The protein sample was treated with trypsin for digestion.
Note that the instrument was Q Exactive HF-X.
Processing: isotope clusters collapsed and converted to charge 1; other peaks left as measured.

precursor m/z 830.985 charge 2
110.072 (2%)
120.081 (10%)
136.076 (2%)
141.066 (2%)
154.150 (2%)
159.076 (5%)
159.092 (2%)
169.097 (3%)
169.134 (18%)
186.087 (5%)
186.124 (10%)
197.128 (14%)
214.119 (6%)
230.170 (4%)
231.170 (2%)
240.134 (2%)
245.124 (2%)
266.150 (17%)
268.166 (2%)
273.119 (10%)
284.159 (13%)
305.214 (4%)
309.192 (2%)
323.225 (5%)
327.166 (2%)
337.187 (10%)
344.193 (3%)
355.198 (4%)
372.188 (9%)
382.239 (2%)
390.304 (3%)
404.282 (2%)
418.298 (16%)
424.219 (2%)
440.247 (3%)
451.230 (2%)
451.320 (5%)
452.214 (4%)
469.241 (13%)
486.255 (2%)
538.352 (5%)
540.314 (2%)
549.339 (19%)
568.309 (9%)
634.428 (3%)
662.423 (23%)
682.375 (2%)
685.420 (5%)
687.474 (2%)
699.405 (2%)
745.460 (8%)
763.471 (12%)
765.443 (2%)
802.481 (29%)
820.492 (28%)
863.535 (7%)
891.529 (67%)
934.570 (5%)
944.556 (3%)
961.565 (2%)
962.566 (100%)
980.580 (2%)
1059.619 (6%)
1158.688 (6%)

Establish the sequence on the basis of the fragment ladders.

For precursor m/z 830.985 and charge 2+: neutral mass 1659.955 Da.

b ladder, starting at 1.007 for a proton, read from the N-terminus:
b1 418.298: +417.291 = L/I with the terminal +304.21
b2 549.339: +131.041 = M
b3 662.423: +113.084 = L/I
b4 763.471: +101.048 = T
b5 820.492: +57.021 = G
b6 891.529: +71.037 = A
b7 962.566: +71.037 = A
b8 1059.619: +97.053 = P
b9 1158.688: +99.069 = V
Between the last b ion and the whole peptide (MH+ - H2O): 484.26 = a stretch that the mass alone does not identify

Together the steps give [TMTpro]-LMLTGAAPV<gap 484.26>, with each open stretch written as its mass. L is written for L/I.

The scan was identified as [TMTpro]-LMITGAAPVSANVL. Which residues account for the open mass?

The gap of 484.26 is SANVL, calculated 484.265.
Total: 1659.955 Da calculated, 1659.955 Da from the precursor.

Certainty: 99%
Annotation: 231.170 is y_2; 699.405 is y_7; 418.298 is b_1; 549.339 is b_2; 662.423 is b_3; 763.471 is b_4; 820.492 is b_5; 891.529 is b_6; 962.566 is b_7; 1059.619 is b_8; 1158.688 is b_9; 486.255 is y_5-NH3; 682.375 is y_7-NH3; 745.460 is b_4-H2O; 802.481 is b_5-H2O; 944.556 is b_7-H2O; 390.304 is a_1; 634.428 is a_3; 863.535 is a_6; 934.570 is a_7; 141.066 is internal TG-H2O; 159.076 is internal TG; 169.097 is internal AP; 169.134 is internal PV-CO; 186.087 is internal AN; 186.124 is internal NV-CO; 197.128 is internal PV; 214.119 is internal NV; 240.134 is internal AAP; 266.150 is internal PVS-H2O; 268.166 is internal APV; 273.119 is internal SAN; 284.159 is internal PVS; 355.198 is internal APVS; 372.188 is internal VSAN; 469.241 is internal PVSAN; 568.309 is internal PVSANV; 305.214 is whole tag